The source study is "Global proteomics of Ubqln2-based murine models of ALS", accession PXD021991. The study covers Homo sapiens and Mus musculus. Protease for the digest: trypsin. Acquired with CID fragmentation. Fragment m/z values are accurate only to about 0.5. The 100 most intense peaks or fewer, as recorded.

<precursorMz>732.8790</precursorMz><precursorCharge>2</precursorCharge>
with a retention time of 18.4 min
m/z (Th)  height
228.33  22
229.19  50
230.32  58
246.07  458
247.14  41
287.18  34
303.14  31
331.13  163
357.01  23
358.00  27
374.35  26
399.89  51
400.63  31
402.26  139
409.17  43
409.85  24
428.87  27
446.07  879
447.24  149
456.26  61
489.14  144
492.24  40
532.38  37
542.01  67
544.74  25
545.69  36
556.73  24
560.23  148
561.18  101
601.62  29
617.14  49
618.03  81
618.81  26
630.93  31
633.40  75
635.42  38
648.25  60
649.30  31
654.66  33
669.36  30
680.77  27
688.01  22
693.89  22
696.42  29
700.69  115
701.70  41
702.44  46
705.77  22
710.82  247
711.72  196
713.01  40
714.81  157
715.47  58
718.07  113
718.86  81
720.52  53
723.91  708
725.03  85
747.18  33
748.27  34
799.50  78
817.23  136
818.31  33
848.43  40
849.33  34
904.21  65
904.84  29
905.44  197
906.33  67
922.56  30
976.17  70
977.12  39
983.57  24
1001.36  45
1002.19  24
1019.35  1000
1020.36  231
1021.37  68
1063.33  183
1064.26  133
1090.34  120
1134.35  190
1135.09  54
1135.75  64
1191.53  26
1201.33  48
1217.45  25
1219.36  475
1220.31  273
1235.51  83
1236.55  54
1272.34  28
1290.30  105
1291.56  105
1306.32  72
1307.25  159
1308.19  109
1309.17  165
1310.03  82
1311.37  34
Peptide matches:
  (tmt)-TASAGTVSDAEAR (firm)
PTMs: a TMT 6/10/11-plex tag on the N-terminus
Chemical formula: C56[13C]4H102N17[15N]O24
Precursor error: +1.1 ppm
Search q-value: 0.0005
Protein match: Ras association (RalGDS/AF-6) and pleckstrin homology domains 1 (Raph1, F2Z3U3)
Protein positions: 190-202
Measured neutral mass: 1463.743 Da
Order not fixed by the main ion series: none
Matched peaks: 1019.35 b9, 446.07 y4, 723.91 prec-H2O(2+), 1219.36 b11, 246.07 y2, 1220.31 b11 13C, 1020.36 b9 13C, 905.44 y9, 1134.35 y12, 1063.33 y11, 331.13 b1, 447.24 y4 13C, 560.23 b4, 489.14 b3, 402.26 b2, 817.23 b7, 1064.26 y11 13C, 1090.34 b10, 718.07 b6, 1290.30 b12, 976.17 y10, 906.33 y9 13C, 904.21 b8, 648.25 y6, 617.14 b5, 1001.36 b9-H2O, 977.12 y10 13C, 747.18 y7, 818.31 b7 13C, 303.14 a1, 649.30 y6 13C, 358.00 y3-NH3, 1002.19 b9-H2O 13C, 357.01 y3-H2O